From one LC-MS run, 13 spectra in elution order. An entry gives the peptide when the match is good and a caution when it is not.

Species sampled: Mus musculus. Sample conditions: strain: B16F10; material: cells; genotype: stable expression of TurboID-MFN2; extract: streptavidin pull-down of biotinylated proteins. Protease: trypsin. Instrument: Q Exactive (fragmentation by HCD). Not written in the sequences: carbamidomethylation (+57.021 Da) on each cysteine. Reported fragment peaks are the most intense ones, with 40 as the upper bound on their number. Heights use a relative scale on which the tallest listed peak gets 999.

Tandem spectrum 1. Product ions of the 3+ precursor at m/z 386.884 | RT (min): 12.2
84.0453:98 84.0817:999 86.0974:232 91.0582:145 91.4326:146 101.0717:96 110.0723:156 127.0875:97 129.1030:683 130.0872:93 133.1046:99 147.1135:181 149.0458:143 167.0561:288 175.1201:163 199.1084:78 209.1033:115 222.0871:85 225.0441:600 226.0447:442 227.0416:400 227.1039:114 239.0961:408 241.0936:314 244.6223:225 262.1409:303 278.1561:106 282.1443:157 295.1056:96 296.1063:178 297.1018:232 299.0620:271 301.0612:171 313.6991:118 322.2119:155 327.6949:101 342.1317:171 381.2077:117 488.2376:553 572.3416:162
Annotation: 147.11 (y1), 262.14 (y2), 488.24 (y4), 244.62 (y4^2), 572.34 (b5), 129.10 (y1-H2O), 130.09 (y1-NH3), 327.69 (b6-NH3^2), 381.21 (parent-NH3^3), 84.05 (immonium E-H2O), 84.08 (immonium K-NH3)
Suggested sequence: KEVSKVPEDK
Assignment confidence: 90%
PTMs: none
Calculated monoisotopic mass: 1157.6292 Da
Matched intensity: 38%
From protein: Regulator of nonsense transcripts 2 (Upf2, A2AT37)
Position in protein: 47-56

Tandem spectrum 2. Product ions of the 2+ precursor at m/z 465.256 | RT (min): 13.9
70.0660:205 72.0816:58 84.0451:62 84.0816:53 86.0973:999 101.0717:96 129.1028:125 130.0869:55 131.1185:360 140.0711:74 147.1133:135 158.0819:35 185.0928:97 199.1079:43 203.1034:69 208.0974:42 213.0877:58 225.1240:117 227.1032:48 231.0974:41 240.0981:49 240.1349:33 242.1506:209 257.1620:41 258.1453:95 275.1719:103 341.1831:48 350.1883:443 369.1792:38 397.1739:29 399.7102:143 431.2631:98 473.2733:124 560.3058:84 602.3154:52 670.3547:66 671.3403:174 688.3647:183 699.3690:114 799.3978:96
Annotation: 147.11 (y1), 275.17 (y2), 431.26 (y4), 560.31 (y5), 688.36 (y6), 242.15 (b2), 129.10 (y1-H2O), 130.09 (y1-NH3), 257.16 (y2-H2O), 258.15 (y2-NH3), 670.35 (y6-H2O), 671.34 (y6-NH3), 799.40 (y7-NH3), 399.71 (y7-H2O^2), 225.12 (b2-NH3), 72.08 (immonium V), 84.05 (immonium E-H2O), 84.08 (immonium K-NH3), 86.10 (immonium L/I), 101.07 (immonium Q)
Suggested sequence: LQQEGVQK
Assignment confidence: 99%
PTMs: none
Calculated monoisotopic mass: 928.4978 Da
Matched intensity: 60%
From protein: Kinectin (Ktn1, Q61595)
Position in protein: 472-479

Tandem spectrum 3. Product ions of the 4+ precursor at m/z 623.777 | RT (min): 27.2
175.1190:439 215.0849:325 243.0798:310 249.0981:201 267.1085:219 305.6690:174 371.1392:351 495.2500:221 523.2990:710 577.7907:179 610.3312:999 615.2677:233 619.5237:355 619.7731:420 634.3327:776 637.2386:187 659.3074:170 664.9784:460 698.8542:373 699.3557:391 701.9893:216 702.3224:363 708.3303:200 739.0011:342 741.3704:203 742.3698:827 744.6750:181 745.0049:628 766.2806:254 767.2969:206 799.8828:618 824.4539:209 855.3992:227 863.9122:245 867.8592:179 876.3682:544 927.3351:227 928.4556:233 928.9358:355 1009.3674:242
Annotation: 175.12 (y1), 523.30 (y4), 610.33 (y5), 305.67 (y5^2), 741.37 (y6), 577.79 (y9^2), 634.33 (y10^2), 698.85 (y11^2), 742.37 (y12^2), 495.25 (y12^3), 799.88 (y13^2), 863.91 (y14^2), 664.98 (y16^3), 243.08 (b2), 371.14 (b3), 637.24 (b5), 766.28 (b6), 1009.37 (b8), 876.37 (b14^2), 855.40 (y14-NH3^2), 867.86 (b14-NH3^2), 215.08 (a2), 619.52 (parent-NH3^4), 249.10 (int. EH-H2O), 267.11 (int. EH), 619.77 (parent-NH3^4 iso1), 699.36 (y11^2 iso1)
Suggested sequence: [-17.0265]-QMQEHEQDSELREQMSGYKR
Assignment confidence: 99%
PTMs: cyclisation to pyroglutamate on the N-terminus
Calculated monoisotopic mass: 2491.0856 Da
Matched intensity: 75%
From protein: Serine/threonine-protein kinase TAO1 (Taok1, Q5F2E8)
Position in protein: 450-469

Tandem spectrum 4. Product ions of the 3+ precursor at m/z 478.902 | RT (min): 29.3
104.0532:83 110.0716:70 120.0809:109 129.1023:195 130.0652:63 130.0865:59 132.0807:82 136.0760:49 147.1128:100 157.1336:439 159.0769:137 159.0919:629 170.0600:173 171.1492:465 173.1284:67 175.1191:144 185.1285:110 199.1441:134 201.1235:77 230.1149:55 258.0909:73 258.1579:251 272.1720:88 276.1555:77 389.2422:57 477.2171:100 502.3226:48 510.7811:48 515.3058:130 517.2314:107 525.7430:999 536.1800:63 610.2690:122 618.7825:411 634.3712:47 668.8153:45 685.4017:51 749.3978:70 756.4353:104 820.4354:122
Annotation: 175.12 (y1), 272.17 (y2), 515.31 (y4), 258.16 (y4^2), 477.22 (y7^2), 525.74 (y8^2), 618.78 (y9^2), 199.14 (b2), 517.23 (y8-NH3^2), 610.27 (y9-NH3^2), 171.15 (a2), 258.09 (int. PC), 536.18 (int. PCYD), 136.08 (immonium Y), 159.09 (immonium W)
Suggested sequence: VVWPCYDSRPR
Assignment confidence: 99%
PTMs: only the fixed ones
Calculated monoisotopic mass: 1433.6874 Da
Matched intensity: 60%
From protein: Myotubularin-related protein 5 (Sbf1, Q6ZPE2)
Position in protein: 1634-1644

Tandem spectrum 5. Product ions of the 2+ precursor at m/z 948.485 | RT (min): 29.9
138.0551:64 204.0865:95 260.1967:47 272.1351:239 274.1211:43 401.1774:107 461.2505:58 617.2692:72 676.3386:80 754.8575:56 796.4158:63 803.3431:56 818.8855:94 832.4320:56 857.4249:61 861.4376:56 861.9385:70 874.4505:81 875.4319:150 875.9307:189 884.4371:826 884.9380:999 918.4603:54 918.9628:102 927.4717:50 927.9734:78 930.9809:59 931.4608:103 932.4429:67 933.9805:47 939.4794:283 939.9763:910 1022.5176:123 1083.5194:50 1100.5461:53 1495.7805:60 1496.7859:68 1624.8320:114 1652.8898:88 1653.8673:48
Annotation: 260.20 (y2), 796.42 (y7), 1022.52 (y9), 1495.78 (y13), 1624.83 (y14), 272.14 (b2), 401.18 (b3), 874.45 (b7), 1100.55 (b9), 754.86 (b13^2), 818.89 (b14^2), 875.43 (b15^2), 857.42 (b7-NH3), 1083.52 (b9-NH3), 939.48 (parent-H2O^2), 939.98 (parent-NH3^2), 875.93 (b15^2 iso1), 1496.79 (y13 iso1)
Suggested sequence: RDELGFRPEYSASQLK
Assignment confidence: 90%
PTMs: none
Calculated monoisotopic mass: 1894.9537 Da
Matched intensity: 46%
From protein: Poly [ADP-ribose] polymerase 1 (Parp1, P11103)
Position in protein: 167-182

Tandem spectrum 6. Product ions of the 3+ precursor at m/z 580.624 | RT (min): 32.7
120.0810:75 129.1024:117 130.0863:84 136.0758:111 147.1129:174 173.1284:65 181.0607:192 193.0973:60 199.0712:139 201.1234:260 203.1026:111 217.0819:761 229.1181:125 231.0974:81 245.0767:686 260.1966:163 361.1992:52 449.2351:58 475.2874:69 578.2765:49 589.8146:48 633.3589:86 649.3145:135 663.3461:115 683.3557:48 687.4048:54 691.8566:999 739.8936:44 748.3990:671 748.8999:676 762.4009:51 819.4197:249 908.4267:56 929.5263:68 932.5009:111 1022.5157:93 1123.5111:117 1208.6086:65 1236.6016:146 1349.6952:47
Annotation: 147.11 (y1), 260.20 (y2), 475.29 (y4), 633.36 (y6), 1022.52 (y9), 589.81 (y10^2), 663.35 (y11^2), 691.86 (y12^2), 748.40 (y13^2), 245.08 (b2), 129.10 (y1-H2O), 130.09 (y1-NH3), 217.08 (a2), 361.20 (int. GFR), 120.08 (immonium F), 136.08 (immonium Y), 748.90 (y13^2 iso1)
Suggested sequence: DELGFRPEYSASQLK
Assignment confidence: 98%
PTMs: none
Calculated monoisotopic mass: 1738.8526 Da
Matched intensity: 68%
From protein: Poly [ADP-ribose] polymerase 1 (Parp1, P11103)
Position in protein: 168-182
Apparently also in the isolation window: DIIGLAETGSGK, 2+, precursor 580.81. Ions: 229.12 (b2), 449.24 (y5), 578.28 (y6), 649.31 (y7), 762.40 (y8), 819.42 (y9), 932.50 (y10)

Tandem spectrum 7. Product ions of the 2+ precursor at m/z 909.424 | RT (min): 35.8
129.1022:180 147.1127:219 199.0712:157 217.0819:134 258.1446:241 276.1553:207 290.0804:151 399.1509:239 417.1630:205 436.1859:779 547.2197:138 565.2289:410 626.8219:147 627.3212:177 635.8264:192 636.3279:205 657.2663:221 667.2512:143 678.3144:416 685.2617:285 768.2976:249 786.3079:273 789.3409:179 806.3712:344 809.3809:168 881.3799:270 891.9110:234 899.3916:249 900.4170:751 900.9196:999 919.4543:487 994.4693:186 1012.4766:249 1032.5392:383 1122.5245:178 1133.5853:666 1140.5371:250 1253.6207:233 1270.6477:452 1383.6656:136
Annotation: 147.11 (y1), 276.16 (y2), 436.19 (y3), 565.23 (y4), 678.31 (y5), 806.37 (y6), 919.45 (y7), 1032.54 (y8), 1133.59 (y9), 1270.65 (y10), 635.83 (y10^2), 809.38 (y13^2), 417.16 (b4), 685.26 (b6), 786.31 (b7), 899.39 (b8), 1012.48 (b9), 1140.54 (b10), 1253.62 (b11), 129.10 (y1-H2O), 258.14 (y2-H2O), 547.22 (y4-H2O), 789.34 (y6-NH3), 626.82 (y10-H2O^2), 1383.67 (y11-H2O), 399.15 (b4-H2O), 667.25 (b6-H2O), 768.30 (b7-H2O), 881.38 (b8-H2O), 994.47 (b9-H2O), 1122.52 (b10-H2O), 657.27 (a6), 900.42 (parent-H2O^2), 199.07 (int. SE-H2O), 217.08 (int. SE), 290.08 (int. EC), 627.32 (y10-H2O^2 iso1), 636.33 (y10^2 iso1), 900.92 (parent-H2O^2 iso1)
Suggested sequence: EASEMHTLLQLECEK
Assignment confidence: 99%
PTMs: only the fixed ones
Calculated monoisotopic mass: 1816.8335 Da
Matched intensity: 98%

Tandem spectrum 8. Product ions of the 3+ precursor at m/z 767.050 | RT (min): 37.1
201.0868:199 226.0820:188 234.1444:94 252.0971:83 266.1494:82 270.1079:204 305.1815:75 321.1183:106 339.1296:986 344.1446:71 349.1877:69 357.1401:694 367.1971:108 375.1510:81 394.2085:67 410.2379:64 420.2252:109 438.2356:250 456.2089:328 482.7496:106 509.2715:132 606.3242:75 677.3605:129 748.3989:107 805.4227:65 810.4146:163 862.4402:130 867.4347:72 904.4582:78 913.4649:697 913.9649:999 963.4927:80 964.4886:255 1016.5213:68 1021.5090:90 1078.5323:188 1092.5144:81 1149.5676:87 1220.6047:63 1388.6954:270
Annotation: 234.14 (y2), 305.18 (y3), 509.27 (y5), 810.41 (y8), 867.43 (y9), 964.49 (y10), 482.75 (y10^2), 1021.51 (y11), 1078.53 (y12), 1149.57 (y13), 1220.60 (y14), 1388.70 (y16), 913.46 (y21^2), 201.09 (b2), 375.15 (b4), 904.46 (y21-H2O^2), 270.11 (b3-H2O), 357.14 (b4-H2O), 456.21 (b5-H2O), 266.15 (int. PPA), 367.20 (int. PPAT), 438.24 (int. PPATA), 913.96 (y21^2 iso1)
Suggested sequence: [+42.0106]-ASSSVPPATAPAAAGGPGPGFGFASK
Assignment confidence: 99%
PTMs: acetylation on the N-terminus
Calculated monoisotopic mass: 2298.1281 Da
Matched intensity: 68%
From protein: Phosphatidylinositol 5-phosphate 4-kinase type-2 gamma (Pip4k2c, Q91XU3)
Position in protein: 2-27

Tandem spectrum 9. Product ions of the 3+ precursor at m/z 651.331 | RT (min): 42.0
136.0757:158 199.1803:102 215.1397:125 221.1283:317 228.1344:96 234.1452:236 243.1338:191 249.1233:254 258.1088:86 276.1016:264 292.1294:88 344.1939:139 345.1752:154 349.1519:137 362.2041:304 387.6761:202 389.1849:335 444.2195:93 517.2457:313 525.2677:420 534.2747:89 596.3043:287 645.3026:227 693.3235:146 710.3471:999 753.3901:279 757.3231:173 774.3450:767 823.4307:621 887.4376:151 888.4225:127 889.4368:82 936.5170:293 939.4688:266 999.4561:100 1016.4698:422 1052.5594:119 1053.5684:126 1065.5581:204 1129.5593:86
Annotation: 234.15 (y2), 362.20 (y3), 525.27 (y4), 596.30 (y5), 710.35 (y6), 823.43 (y7), 936.52 (y8), 1065.56 (y9), 276.10 (b2), 389.18 (b3), 517.25 (b4), 645.30 (b5), 774.35 (b6), 887.44 (b7), 1016.47 (b8), 1129.56 (b9), 344.19 (y3-H2O), 345.18 (y3-NH3), 693.32 (y6-NH3), 757.32 (b6-NH3), 215.14 (int. EL-CO), 228.13 (int. LN), 243.13 (int. EL), 258.11 (int. QE), 292.13 (int. YQ), 349.15 (int. NAY), 136.08 (immonium Y)
Suggested sequence: M[+15.9949]QLQQELELLNAYQSK
Assignment confidence: 99%
PTMs: oxidation on M1
Calculated monoisotopic mass: 1950.9721 Da
Matched intensity: 77%
From protein: Serine/threonine-protein kinase TAO1 (Taok1, Q5F2E8)
Position in protein: 803-818

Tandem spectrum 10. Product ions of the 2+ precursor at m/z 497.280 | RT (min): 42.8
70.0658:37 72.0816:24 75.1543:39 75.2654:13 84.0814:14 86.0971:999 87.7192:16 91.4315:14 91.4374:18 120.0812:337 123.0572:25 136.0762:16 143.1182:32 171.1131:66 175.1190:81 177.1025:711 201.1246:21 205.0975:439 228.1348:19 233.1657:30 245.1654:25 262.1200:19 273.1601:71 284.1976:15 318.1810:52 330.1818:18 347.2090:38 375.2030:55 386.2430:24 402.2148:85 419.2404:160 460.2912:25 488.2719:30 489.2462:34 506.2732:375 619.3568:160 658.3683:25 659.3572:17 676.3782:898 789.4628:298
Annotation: 175.12 (y1), 419.24 (y3), 506.27 (y4), 619.36 (y5), 676.38 (y6), 789.46 (y7), 205.10 (b2), 318.18 (b3), 375.20 (b4), 402.21 (y3-NH3), 489.25 (y4-NH3), 658.37 (y6-H2O), 659.36 (y6-NH3), 330.18 (y6-NH3^2), 177.10 (a2), 347.21 (a4), 488.27 (parent-H2O^2), 143.12 (int. LG-CO), 171.11 (int. LG), 201.12 (int. LS), 284.20 (int. LGL), 70.07 (immonium P), 86.10 (immonium L/I), 120.08 (immonium F)
Suggested sequence: GFLGLSPFR
Assignment confidence: 99%
PTMs: none
Calculated monoisotopic mass: 992.5444 Da
Matched intensity: 93%

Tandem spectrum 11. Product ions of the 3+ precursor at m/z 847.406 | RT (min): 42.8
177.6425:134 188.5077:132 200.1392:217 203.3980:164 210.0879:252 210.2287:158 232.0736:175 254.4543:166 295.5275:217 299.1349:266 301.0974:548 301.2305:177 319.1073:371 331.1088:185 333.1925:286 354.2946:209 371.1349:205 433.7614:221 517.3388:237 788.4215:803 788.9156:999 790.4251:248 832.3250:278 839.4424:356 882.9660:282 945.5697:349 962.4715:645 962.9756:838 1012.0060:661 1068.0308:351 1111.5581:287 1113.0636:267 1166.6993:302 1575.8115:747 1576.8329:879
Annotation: 517.34 (y4), 945.57 (y8), 1575.81 (y13), 788.42 (y13^2), 962.47 (y16^2), 1012.01 (y17^2), 1111.56 (y19^2), 319.11 (b3), 301.10 (b3-H2O), 962.98 (y16^2 iso1)
Suggested sequence: GTCAQVCSTPQFEELESVLKEK
Assignment confidence: 90%
PTMs: only the fixed ones
Calculated monoisotopic mass: 2539.1934 Da
Matched intensity: 44%

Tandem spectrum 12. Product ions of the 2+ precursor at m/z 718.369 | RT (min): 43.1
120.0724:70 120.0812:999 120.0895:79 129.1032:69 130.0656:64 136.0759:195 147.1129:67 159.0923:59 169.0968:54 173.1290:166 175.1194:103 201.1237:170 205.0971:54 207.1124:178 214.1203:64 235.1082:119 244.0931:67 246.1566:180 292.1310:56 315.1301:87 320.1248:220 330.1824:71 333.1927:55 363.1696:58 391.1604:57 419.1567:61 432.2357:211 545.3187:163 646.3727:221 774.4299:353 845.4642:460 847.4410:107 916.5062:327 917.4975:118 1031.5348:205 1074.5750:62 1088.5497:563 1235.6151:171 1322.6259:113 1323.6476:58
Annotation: 175.12 (y1), 246.16 (y2), 432.24 (y3), 545.32 (y4), 646.37 (y5), 774.43 (y6), 845.46 (y7), 916.51 (y8), 1031.53 (y9), 1088.55 (y10), 1235.62 (y11), 1322.63 (y12), 201.12 (b2), 330.18 (b3-H2O), 173.13 (a2), 205.10 (int. FG), 207.11 (int. SF-CO), 235.11 (int. SF), 244.09 (int. GDA), 292.13 (int. SFG), 315.13 (int. GDAA), 320.12 (int. FGD), 391.16 (int. FGDA), 120.08 (immonium F), 159.09 (immonium W)
Suggested sequence: LSFGDAAQTLWAR
Assignment confidence: 99%
PTMs: none
Calculated monoisotopic mass: 1434.7256 Da
Matched intensity: 82%
From protein: Disco-interacting protein 2 homolog B (Dip2b, Q3UH60)
Position in protein: 1420-1432

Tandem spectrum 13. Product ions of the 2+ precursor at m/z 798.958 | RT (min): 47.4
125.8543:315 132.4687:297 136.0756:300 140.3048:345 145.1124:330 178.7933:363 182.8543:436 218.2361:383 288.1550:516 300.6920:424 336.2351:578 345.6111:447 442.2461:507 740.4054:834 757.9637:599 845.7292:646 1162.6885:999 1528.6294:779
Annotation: 740.41 (y7), 1162.69 (y11), 288.16 (b3)
Suggested sequence: SVTFPVLLPIPGSNR
Assignment confidence: 60%